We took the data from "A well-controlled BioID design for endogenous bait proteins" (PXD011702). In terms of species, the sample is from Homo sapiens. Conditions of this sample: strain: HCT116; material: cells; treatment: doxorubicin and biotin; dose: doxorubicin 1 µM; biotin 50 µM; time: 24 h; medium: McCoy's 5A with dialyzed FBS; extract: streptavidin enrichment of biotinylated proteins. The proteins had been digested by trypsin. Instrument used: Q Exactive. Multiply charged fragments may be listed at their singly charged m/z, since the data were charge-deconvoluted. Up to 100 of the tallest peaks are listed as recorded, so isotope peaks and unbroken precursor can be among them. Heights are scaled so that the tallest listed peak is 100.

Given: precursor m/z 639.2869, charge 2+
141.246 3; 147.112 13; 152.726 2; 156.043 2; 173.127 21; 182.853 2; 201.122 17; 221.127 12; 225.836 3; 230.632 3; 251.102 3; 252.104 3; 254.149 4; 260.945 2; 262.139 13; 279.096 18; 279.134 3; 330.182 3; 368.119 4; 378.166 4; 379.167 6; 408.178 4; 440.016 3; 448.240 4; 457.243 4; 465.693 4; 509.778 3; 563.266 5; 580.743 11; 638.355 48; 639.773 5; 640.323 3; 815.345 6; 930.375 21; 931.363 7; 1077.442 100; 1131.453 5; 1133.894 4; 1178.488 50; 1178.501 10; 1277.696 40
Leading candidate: VTFDDHDSVDK - 0.99
Elemental formula: C54H80N14O22 | Monoisotopic mass: 1276.5572 Da | Precursor error: +1.6 ppm | Matched intensity: 50% | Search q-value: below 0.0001 | Neutral mass: 1276.559 Da | Specificity: one end was not made by the enzyme | Residues whose order the peaks leave open: D5-H6, S8-V9
Peak labels: y1+ at 147.112; a2+ at 173.127; b2+ at 201.122; y2+ at 262.139; b3-H2O+ at 330.182; internal DDH at 368.119; y7++ at 408.178; y4+ at 448.240; y8++ at 465.693; y5+ at 563.266; y10-H2O++ at 580.743; y7+ at 815.345; y8+ at 930.375; y9+ at 1077.442; b10+ at 1131.453; y10+ at 1178.501